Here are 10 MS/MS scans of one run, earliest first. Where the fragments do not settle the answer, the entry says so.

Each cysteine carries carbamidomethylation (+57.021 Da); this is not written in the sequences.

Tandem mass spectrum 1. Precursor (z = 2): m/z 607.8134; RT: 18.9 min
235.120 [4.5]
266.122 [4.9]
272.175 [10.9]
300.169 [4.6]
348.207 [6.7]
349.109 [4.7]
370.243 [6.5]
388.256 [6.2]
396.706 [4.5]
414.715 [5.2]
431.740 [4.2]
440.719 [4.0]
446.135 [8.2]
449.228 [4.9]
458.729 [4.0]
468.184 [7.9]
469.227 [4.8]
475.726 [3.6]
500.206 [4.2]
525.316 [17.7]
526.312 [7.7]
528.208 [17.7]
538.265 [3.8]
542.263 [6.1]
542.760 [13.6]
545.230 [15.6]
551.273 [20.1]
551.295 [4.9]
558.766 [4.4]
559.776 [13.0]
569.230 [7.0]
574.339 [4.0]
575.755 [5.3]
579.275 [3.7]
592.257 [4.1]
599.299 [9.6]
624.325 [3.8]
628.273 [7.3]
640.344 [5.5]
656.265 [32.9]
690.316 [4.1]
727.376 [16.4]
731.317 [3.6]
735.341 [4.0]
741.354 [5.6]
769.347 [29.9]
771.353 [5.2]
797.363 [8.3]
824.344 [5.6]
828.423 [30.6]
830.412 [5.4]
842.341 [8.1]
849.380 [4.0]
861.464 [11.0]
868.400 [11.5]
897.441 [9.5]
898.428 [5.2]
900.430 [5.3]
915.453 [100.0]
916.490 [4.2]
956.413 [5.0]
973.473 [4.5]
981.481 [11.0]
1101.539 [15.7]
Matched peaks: a2 at 272.18, b2 at 300.17, y3-H2O at 370.24, y3 at 388.26, y7^2+ at 414.72, y8-H2O^2+ at 449.23, int SDHQ at 468.18, y4 at 525.32, y9-H2O^2+ at 542.26, y9-NH3^2+ at 542.76, y9^2+ at 551.27, p-NH3^2+ at 599.30, y5 at 640.34, b6 at 690.32, y6 at 727.38, y7 at 828.42, y8-H2O at 897.44, y8-NH3 at 898.43, y8 at 915.45, y9 at 1101.54
Best candidate: IWSTSDHQIK [99%]
Modified residues: none; Chemical formula: C54H83N15O17; Calculated monoisotopic mass: 1213.6091 Da; Order not shown by the fragments: Q8-K10

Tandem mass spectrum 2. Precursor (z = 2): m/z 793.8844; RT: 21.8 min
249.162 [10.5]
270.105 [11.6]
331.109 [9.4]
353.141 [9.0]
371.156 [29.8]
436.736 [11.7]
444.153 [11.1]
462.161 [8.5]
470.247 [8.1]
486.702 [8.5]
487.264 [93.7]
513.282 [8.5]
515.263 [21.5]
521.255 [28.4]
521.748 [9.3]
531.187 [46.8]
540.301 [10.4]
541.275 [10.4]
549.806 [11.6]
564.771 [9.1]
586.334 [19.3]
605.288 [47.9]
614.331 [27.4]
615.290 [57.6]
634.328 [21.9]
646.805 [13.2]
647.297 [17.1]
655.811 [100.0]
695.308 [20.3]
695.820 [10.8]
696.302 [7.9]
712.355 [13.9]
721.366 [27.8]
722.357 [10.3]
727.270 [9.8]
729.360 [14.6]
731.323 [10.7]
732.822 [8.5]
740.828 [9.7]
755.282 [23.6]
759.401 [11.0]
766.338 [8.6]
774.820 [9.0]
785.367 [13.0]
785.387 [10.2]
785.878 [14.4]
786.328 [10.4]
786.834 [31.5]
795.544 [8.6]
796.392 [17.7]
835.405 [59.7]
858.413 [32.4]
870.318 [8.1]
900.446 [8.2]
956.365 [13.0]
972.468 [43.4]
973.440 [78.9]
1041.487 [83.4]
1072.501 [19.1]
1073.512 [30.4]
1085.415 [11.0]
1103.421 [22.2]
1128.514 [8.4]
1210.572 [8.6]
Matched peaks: a2 at 249.16, b4 at 515.26, a5 at 586.33, y9^2+ at 605.29, b5 at 614.33, y4 at 615.29, y10-H2O^2+ at 646.81, y10-NH3^2+ at 647.30, y10^2+ at 655.81, y11^2+ at 712.36, b6 at 729.36, p-NH3^2+ at 785.37, y6 at 858.41, y7 at 973.44, y8 at 1072.50
Best candidate: YLTHVDKDYYNR [99%]
Modified residues: none; Chemical formula: C72H103N19O22; Calculated monoisotopic mass: 1585.7525 Da; Order not shown by the fragments: K7-D8, Y9-R12

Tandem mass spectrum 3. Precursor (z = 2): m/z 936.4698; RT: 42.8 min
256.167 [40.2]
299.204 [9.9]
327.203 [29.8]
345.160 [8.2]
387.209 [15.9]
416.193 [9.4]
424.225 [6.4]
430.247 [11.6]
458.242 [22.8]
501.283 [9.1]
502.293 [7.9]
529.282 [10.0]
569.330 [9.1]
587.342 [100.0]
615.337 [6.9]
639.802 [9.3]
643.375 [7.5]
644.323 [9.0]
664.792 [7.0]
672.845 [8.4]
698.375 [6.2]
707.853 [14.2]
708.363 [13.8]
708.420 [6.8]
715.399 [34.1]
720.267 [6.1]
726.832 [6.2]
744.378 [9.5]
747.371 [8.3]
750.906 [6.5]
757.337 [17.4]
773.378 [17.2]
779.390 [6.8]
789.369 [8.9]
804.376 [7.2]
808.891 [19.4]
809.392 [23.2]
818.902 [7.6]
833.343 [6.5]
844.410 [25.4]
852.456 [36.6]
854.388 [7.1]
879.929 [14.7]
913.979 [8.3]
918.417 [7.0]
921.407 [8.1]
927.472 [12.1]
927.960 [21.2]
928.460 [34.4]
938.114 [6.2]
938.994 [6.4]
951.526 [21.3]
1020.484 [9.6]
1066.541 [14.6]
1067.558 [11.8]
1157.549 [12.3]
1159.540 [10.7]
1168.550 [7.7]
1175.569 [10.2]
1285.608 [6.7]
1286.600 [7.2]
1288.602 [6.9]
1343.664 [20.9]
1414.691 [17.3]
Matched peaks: b3 at 256.17, b4 at 327.20, int AAAM at 345.16, a5 at 430.25, b5 at 458.24, a6 at 501.28, b6 at 529.28, y5-H2O at 569.33, y5 at 587.34, y6-NH3 at 698.38, y12^2+ at 707.85, y6 at 715.40, y13^2+ at 773.38, b8-NH3 at 789.37, b15-NH3^2+ at 804.38, y14^2+ at 808.89, y14^2+ isotope at 809.39, y15^2+ at 844.41, y7 at 852.46, y16^2+ at 879.93, b9 at 921.41, p-H2O^2+ at 927.47, p-NH3^2+ at 927.96, p-NH3^2+ isotope at 928.46, y8 at 951.53, b10 at 1020.48, y9 at 1066.54, b11 at 1157.55, b12 at 1285.61, y11 at 1343.66, y12 at 1414.69
Best candidate: LAAAMANYDVHQPEITK [99%]
Modified residues: none; Chemical formula: C82H130N22O26S; Calculated monoisotopic mass: 1870.9247 Da; Order not shown by the fragments: N7-Y8, P13-K17

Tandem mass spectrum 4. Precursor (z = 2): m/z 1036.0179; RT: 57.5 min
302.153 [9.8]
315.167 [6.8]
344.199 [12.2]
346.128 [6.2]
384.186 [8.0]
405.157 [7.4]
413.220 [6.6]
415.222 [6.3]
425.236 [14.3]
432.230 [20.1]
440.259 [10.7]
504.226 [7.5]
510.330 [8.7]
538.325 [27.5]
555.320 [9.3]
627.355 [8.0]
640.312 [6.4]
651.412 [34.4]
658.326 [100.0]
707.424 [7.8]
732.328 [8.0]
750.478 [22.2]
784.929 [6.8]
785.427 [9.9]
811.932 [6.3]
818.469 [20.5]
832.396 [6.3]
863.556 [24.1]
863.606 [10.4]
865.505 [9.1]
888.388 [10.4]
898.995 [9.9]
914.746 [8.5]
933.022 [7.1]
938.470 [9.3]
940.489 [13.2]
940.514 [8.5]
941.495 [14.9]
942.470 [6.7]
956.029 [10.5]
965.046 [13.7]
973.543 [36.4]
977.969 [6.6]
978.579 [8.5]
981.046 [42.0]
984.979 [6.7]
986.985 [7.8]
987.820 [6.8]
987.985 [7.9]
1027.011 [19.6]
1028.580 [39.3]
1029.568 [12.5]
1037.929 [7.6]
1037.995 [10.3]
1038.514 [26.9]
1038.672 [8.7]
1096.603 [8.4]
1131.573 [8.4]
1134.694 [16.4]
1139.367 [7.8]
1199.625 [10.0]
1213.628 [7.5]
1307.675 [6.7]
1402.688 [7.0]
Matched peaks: b3 at 344.20, b4 at 504.23, b6 at 732.33, y17-NH3^2+ at 977.97, p-H2O^2+ at 1027.01, y9 at 1096.60
Best candidate: VPFCPMVGSEVYSTEIKK [60%]

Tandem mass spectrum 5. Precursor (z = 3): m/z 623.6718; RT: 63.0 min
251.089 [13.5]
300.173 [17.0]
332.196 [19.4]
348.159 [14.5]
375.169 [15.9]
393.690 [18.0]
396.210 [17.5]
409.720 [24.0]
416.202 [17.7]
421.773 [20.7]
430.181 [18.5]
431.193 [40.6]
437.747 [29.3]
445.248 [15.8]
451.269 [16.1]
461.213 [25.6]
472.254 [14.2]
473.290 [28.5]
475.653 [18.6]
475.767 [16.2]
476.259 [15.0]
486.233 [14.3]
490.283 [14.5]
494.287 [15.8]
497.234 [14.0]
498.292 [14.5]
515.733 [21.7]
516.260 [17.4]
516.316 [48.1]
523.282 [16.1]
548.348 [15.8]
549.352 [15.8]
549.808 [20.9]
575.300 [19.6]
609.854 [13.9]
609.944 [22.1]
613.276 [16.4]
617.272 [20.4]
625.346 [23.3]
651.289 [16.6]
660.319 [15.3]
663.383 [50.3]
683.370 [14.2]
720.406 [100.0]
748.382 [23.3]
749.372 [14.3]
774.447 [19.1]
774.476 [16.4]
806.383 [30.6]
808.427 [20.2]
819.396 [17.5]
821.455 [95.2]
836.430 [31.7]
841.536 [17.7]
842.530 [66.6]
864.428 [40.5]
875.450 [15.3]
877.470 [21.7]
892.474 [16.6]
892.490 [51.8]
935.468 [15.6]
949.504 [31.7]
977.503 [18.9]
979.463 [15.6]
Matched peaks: y3 at 332.20, int PYS at 348.16, int STW at 375.17, y9-H2O^2+ at 437.75, b4-H2O at 472.25, y10-H2O^2+ at 494.29, b9-NH3^2+ at 516.26, y5 at 516.32, b10^2+ at 575.30, y6 at 663.38, y7 at 720.41, y8 at 821.46, a7 at 836.43, b7 at 864.43, y9 at 892.49, b8 at 977.50
Best candidate: TKPYSTWIATGFALNAK [70%]; or TKPYSTWLATGFALNAK [20%]

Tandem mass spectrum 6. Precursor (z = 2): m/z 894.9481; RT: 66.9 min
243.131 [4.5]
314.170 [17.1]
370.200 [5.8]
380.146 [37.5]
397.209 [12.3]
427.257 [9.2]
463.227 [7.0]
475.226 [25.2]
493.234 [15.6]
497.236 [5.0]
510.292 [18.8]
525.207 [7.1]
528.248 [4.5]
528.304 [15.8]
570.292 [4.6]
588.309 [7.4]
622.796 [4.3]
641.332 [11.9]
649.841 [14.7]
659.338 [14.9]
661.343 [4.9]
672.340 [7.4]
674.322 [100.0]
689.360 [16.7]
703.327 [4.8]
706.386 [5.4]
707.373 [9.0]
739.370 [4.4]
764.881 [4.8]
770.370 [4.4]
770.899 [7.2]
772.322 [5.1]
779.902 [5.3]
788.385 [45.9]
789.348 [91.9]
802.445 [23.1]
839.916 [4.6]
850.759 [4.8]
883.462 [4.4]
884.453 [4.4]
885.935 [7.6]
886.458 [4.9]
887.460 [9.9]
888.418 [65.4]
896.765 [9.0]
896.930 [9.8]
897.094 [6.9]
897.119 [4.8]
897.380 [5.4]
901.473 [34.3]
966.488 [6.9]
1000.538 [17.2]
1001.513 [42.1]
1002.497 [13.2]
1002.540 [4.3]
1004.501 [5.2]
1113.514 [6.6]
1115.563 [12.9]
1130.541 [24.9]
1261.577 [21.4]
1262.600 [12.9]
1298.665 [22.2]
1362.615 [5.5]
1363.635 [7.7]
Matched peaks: b3 at 314.17, b4 at 427.26, y4 at 463.23, int ELTM at 475.23, b5-H2O at 510.29, b5 at 528.30, b6-H2O at 641.33, b6 at 659.34, y6 at 674.32, b7-H2O at 770.37, y7-NH3 at 772.32, b7 at 788.39, y7 at 789.35, b8-H2O at 883.46, p-H2O^2+ at 885.94, y8 at 888.42, b8 at 901.47, b9 at 1000.54, y9 at 1001.51, y10-NH3 at 1113.51, b10 at 1115.56, y10 at 1130.54, y11 at 1261.58, y12 at 1362.62
Best candidate: IAELTMELVDPNSSNR [99%]
Modified residues: none; Chemical formula: C74H125N21O28S; Calculated monoisotopic mass: 1787.8724 Da; Order not shown by the fragments: I1-E3, P11-N12, S13-R16

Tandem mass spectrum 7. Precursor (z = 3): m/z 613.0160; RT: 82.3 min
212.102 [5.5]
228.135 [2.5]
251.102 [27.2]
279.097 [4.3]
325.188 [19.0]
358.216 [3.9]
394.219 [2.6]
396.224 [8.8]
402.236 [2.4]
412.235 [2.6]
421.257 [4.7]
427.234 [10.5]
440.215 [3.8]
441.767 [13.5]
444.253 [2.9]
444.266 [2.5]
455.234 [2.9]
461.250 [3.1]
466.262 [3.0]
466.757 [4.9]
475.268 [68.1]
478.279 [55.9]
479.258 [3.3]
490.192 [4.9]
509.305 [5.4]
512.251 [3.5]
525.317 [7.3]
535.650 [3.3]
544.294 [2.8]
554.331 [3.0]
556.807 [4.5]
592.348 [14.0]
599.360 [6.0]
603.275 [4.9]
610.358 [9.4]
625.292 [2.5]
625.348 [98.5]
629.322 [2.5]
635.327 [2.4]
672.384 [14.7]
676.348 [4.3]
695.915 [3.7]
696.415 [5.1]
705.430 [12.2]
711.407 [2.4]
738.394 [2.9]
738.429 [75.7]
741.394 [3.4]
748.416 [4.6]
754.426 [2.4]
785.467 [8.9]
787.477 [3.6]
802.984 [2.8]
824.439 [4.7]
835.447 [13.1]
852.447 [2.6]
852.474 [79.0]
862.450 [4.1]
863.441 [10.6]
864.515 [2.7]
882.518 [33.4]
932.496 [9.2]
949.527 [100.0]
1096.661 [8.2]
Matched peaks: y3-H2O at 394.22, y3 at 412.24, y7^2+ at 441.77, y4 at 525.32, y5 at 672.38, y12-H2O^2+ at 695.92, y12-NH3^2+ at 696.42, b7 at 741.39, y6 at 785.47, y14^2+ at 802.98, b8-H2O at 824.44, y7 at 882.52, y9 at 1096.66
Best candidate: MTPVQAITIPLFLQHK [90%]
Modified residues: none; Chemical formula: C86H141N21O21S; Calculated monoisotopic mass: 1836.0332 Da; Order not shown by the fragments: M1-T2, P3-I7, T8-I9, Q14-K16

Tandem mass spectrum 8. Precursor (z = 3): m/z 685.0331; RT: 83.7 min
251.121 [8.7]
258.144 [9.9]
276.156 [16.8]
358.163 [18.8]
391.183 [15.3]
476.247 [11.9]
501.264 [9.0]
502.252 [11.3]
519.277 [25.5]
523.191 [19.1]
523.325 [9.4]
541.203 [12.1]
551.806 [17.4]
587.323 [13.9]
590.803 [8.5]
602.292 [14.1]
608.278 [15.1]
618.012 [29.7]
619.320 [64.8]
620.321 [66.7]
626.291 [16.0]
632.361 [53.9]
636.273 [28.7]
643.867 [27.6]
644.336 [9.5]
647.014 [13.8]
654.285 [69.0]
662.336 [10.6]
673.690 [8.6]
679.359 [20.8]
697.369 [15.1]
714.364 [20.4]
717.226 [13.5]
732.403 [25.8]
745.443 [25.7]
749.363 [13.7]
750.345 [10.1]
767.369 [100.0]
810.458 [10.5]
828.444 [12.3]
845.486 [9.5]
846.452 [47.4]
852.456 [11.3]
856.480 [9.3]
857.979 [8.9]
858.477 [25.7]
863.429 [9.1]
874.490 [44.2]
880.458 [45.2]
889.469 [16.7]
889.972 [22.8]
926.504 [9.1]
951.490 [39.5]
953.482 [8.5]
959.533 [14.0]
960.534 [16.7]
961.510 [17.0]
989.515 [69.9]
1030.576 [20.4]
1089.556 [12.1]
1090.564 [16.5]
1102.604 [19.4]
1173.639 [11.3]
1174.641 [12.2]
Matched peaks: y2-H2O at 258.14, y2 at 276.16, int LDE at 358.16, y3 at 391.18, b9^2+ at 476.25, y4-H2O at 501.26, y4-NH3 at 502.25, y4 at 519.28, b5-H2O at 523.19, b5 at 541.20, y9^2+ at 551.81, y10^2+ at 587.32, y16^3+ at 618.01, a6 at 626.29, y5 at 632.36, b6-H2O at 636.27, y11^2+ at 643.87, b6 at 654.29, p-NH3^3+ at 679.36, y6 at 745.44, b7-H2O at 749.36, b7-NH3 at 750.35, b7 at 767.37, a8 at 852.46, y7-H2O at 856.48, y15^2+ at 857.98, b8-NH3 at 863.43, y7 at 874.49, b8 at 880.46, b16^2+ at 889.47, b16^2+ isotope at 889.97, y16^2+ at 926.50, b9 at 951.49, y17-NH3^2+ at 961.51, y8 at 989.52, y9 at 1102.60, y10 at 1173.64, y10 isotope at 1174.64
Best candidate: NSHDSLLLALDEILKDEK [99%]
Modified residues: none; Chemical formula: C89H149N23O32; Calculated monoisotopic mass: 2052.0739 Da; Order not shown by the fragments: N1-S2, D4-S5, E17-K18
Further peaks fit a co-eluting peptide: FMEDLIPEAFR [z=2] - y5 at 619.32, y6 at 732.40, y7 at 845.49, y9 at 1089.56

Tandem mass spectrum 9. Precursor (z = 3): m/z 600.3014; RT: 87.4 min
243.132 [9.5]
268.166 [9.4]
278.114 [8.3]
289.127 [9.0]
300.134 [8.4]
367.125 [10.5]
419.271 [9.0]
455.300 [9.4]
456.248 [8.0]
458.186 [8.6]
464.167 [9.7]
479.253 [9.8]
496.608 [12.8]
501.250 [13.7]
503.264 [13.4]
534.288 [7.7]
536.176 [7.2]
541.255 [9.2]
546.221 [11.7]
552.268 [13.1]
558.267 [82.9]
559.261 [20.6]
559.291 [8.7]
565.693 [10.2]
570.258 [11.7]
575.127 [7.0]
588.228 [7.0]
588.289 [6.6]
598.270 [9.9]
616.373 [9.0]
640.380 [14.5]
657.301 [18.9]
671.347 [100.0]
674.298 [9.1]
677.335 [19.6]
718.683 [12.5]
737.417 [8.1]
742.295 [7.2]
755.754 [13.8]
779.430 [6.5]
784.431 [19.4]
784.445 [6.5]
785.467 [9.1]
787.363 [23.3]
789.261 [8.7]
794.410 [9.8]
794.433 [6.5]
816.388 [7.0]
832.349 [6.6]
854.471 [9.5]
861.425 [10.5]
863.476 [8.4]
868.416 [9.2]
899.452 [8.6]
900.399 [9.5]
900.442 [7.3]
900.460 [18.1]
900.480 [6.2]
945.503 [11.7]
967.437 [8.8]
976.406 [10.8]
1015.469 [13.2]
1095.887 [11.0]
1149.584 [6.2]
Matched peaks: int LGP at 268.17, y4 at 501.25, b5 at 546.22, y5 at 558.27, y6 at 671.35, y7 at 784.43, b7 at 787.36, y8 at 899.45, b8 at 900.44, b9 at 1015.47
Best candidate: AEMDVQLLDLLGPNDR [90%]
Modified residues: none; Chemical formula: C76H127N21O27S; Calculated monoisotopic mass: 1797.8931 Da; Order not shown by the fragments: A1-V5, Q6-L7, P13-R16

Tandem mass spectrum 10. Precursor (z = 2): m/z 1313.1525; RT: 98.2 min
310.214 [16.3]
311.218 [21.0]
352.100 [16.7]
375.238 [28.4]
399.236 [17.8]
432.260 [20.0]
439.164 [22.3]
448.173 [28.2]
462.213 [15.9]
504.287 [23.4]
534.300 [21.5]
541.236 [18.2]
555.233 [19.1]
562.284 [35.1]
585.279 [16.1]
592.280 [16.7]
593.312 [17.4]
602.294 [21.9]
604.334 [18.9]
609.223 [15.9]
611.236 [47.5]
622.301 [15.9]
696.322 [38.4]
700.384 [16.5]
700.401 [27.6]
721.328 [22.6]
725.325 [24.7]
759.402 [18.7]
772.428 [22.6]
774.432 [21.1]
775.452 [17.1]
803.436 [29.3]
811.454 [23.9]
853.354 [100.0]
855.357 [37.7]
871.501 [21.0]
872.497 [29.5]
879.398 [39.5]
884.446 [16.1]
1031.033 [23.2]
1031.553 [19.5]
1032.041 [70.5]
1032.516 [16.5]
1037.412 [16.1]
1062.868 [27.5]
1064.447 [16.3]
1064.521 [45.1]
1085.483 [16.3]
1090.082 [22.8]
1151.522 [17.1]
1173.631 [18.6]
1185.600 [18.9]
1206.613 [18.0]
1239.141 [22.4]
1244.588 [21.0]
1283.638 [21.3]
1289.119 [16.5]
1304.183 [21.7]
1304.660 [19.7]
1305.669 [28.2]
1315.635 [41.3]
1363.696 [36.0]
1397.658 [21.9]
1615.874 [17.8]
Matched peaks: y3 at 432.26, b4 at 448.17, y4 at 592.28, b5 at 611.24, y5 at 721.33, b7 at 853.35, y8 at 1064.52, p-NH3^2+ at 1304.66, y10 at 1305.67
Best candidate: CGMVYLEPSILGLQPFVECWVK [90%]
Modified residues: only the fixed ones; Chemical formula: C121H185N27O32S3; Calculated monoisotopic mass: 2624.2841 Da; Order not shown by the fragments: C1-V4, L6-E7, P8-G12, L13-Q14, P15-V17, W20-K22

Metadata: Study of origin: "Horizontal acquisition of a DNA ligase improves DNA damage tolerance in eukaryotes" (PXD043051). The sample under study is from Adineta vaga. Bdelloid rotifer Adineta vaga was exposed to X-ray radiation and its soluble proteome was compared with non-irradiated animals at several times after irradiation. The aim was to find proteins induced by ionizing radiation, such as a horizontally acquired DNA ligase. Recorded for this sample: material: whole animal soluble protein extract. Digestion of the proteins employed trypsin. MS used: timsTOF Pro.